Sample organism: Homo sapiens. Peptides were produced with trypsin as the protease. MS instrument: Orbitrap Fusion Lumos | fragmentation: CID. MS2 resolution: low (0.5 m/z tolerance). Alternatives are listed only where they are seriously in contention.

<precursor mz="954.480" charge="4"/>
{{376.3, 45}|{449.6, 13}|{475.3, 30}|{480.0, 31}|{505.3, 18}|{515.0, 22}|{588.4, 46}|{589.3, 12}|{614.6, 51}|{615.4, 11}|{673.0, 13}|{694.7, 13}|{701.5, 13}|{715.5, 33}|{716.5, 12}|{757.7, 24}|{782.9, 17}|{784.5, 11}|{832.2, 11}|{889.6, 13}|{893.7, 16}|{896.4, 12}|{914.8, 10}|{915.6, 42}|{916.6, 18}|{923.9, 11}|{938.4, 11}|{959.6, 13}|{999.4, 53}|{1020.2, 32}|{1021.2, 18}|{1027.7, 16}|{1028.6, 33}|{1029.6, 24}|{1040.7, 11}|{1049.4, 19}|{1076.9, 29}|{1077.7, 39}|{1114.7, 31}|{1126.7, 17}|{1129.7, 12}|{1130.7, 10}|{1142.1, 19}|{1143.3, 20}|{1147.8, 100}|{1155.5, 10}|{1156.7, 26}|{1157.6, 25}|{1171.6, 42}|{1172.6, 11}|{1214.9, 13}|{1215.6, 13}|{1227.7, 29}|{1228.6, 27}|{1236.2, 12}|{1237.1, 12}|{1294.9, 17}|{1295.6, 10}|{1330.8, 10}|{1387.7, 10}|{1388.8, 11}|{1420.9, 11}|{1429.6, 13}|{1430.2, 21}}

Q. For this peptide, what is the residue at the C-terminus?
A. The residue is lysine (K).

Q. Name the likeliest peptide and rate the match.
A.
#1 (tmt)-QFPISLLQAC(cam)SGMNDPDFGYSQGNPC(cam)ILVK(tmt), probability 99%

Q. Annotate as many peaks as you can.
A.
376.3	y(1)
475.3	y(2)
480.0	y(6)^2+
505.3	b(2)
588.4	y(3)
589.3	y(3) isotope
614.6	b(9)^2+
673.0	y(10)^2+
701.5	y(4)
715.5	b(4)
716.5	b(4) isotope
782.9	y(12)^2+
784.5	b(5)-H2O
915.6	b(6)
916.6	b(6) isotope
1020.2	y(16)^2+
1028.6	b(7)
1029.6	b(7) isotope
1129.7	y(8)
1130.7	y(8) isotope
1156.7	b(8)
1214.9	y(20)^2+
1227.7	b(9)
1228.6	b(9) isotope
1236.2	b(20)^2+
1294.9	y(21)^2+
1387.7	b(10)
1388.8	b(10) isotope